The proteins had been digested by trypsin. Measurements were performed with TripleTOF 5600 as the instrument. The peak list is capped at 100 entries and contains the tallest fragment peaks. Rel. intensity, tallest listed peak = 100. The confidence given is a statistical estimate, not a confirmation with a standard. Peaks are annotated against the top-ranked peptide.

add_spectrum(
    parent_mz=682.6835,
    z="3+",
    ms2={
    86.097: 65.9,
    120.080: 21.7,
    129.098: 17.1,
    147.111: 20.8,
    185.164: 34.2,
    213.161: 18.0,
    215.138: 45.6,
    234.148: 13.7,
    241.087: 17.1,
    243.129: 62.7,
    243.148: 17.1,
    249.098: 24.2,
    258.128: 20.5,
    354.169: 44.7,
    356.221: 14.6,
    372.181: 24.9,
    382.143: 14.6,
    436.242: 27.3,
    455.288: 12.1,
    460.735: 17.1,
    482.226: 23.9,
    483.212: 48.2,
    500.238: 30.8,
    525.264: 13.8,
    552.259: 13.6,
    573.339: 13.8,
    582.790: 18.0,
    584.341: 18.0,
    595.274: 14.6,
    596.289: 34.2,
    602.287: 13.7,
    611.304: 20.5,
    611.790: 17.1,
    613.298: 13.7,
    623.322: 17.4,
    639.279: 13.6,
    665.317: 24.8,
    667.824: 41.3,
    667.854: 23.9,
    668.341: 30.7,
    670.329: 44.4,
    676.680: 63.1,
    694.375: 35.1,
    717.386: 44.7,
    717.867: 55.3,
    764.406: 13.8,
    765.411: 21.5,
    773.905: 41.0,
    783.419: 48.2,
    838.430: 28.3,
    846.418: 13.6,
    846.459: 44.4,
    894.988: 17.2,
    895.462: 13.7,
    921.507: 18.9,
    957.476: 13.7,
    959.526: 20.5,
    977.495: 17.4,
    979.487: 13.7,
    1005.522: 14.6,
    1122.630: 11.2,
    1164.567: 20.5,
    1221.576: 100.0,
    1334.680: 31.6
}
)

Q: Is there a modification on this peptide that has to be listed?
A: No, there is none to report.

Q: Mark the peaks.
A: 147.11 is y1 +K, 234.15 is y2 +S, 436.24 is y4 +TT, 670.33 is y6 +SF, 783.42 is y7 +I, 525.26 is y9++ +EH, 1164.57 is y10 +D, 582.79 is y10++, 1221.58 is y11 +G, 1334.68 is y12 +I, 667.82 is y12++, 773.91 is y14++ +IV, 838.43 is y15++ +E, 894.99 is y16++ +L, 500.24 is b4, 765.41 is y7-H2O, 602.29 is y11-H2O++, 354.17 is b3-NH3, 482.23 is b4-H2O, 483.21 is b4-NH3, 596.29 is b5-NH3, 694.38 is b6-H2O, 676.68 is precursor-H2O+++, 185.16 is internal IV-CO, 213.16 is internal IV, 356.22 is internal LEI, 455.29 is internal LEIV, 86.10 is imm(L/I), 120.08 is imm(F)

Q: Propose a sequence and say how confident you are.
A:
  QELEIVIGDEHISFTTSK, high

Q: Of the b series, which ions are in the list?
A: b4.

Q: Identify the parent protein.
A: Protein mago nashi homolog 2 (MAGOHB, Q96A72), residues 88 to 105; the same sequence is also encoded elsewhere (other genes: 1).